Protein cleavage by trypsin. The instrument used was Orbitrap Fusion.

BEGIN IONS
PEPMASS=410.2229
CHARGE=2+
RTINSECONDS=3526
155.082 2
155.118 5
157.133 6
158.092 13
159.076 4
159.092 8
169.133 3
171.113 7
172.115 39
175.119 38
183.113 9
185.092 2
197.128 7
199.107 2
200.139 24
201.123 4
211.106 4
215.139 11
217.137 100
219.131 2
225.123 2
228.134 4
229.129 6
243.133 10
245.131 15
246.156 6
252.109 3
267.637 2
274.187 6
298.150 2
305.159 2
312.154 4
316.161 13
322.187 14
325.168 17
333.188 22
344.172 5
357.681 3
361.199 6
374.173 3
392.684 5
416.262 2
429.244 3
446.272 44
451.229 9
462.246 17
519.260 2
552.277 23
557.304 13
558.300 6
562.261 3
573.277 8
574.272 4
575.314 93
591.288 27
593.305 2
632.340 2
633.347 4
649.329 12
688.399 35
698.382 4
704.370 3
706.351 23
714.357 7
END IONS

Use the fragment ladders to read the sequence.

Taking the precursor at m/z 410.2229 with its charge of 2+, we get a neutral mass of 818.431 Da.

y series, reading in from the C-terminus, initial value water plus a proton (19.018):
y1 175.119: +156.101 = R
y2 246.156: +71.037 = A
y3 333.188: +87.032 = S
y4 446.272: +113.084 = L/I
y5 575.314: +129.042 = E
y6 688.399: +113.085 = L/I
Intact peptide (MH+) less the final y ion: 131.04 = M

The b series goes from the N-terminus, and its starting value is a proton (1.007):
b2 245.131: +244.124 = a gap consistent with F + P, or L/I + M
b3 374.173: +129.042 = E

MLEISAR matches; calculated mass 818.432 Da. Note that the steps do not separate L from I.

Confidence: 99%
Fragment annotation: 175.12 is y1 | 246.16 is y2 | 333.19 is y3 | 446.27 is y4 | 575.31 is y5 | 688.40 is y6 | 245.13 is b2 | 374.17 is b3 | 158.09 is y1-NH3 | 229.13 is y2-NH3 | 316.16 is y3-NH3 | 429.24 is y4-NH3 | 557.30 is y5-H2O | 217.14 is a2 | 159.08 is internal SA | 183.11 is internal IS-H2O | 201.12 is internal IS | 215.14 is internal LE-CO | 225.12 is internal LE-H2O | 243.13 is internal LE